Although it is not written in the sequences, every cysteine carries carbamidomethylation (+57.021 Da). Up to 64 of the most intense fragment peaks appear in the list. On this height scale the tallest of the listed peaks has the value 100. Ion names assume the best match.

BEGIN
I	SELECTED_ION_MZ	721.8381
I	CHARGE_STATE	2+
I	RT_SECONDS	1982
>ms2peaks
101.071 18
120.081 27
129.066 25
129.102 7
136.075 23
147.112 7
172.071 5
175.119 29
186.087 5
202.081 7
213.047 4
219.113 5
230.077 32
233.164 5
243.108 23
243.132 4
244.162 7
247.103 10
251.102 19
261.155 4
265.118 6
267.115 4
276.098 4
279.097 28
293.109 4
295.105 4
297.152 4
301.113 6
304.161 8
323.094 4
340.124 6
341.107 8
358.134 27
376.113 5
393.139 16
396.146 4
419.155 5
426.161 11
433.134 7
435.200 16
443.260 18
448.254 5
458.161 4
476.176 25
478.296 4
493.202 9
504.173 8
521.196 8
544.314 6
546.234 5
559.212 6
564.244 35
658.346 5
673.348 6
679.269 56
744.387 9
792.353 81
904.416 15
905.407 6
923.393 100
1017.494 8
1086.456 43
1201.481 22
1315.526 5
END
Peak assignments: y1 at 147.112; y5 at 443.260; y7 at 673.348; y8 at 744.387; y9 at 904.416; y10 at 1017.494; b2 at 279.097; b3 at 426.161; y1-18 at 129.102; a2 at 251.102; immonium F at 120.081; immonium Y at 136.075
Proposed peptides:
#1 DYFLCAETPGAAK (0.99)
Elemental formula: C64H95N15O21S | Theoretical neutral mass: 1441.6548 Da | Error: +4.8 ppm | Explained intensity: 19% | Protein's organism: Arabidopsis thaliana
Further peaks fit a co-eluting peptide: GANDYMLDEMER [z=2] - b2 at 129.066; y1 at 175.119; b3 at 243.108; y2 at 304.161; b4 at 358.134; y3 at 435.200; b5 at 521.196; y4 at 564.244; y5 at 679.269; y6 at 792.353; y7 at 923.393; y8 at 1086.456; y9 at 1201.481; y10 at 1315.526

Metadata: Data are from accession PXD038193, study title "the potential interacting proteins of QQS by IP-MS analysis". Source organism: Arabidopsis thaliana. Experimental condition: material: anthers; time: flower stage 12-15; genotype: QQS overexpression (35S:QQS-Flag); extract: anti-FLAG immunoprecipitation. Protease: trypsin. The mass spectrometer used was LTQ, with HCD as the fragmentation method.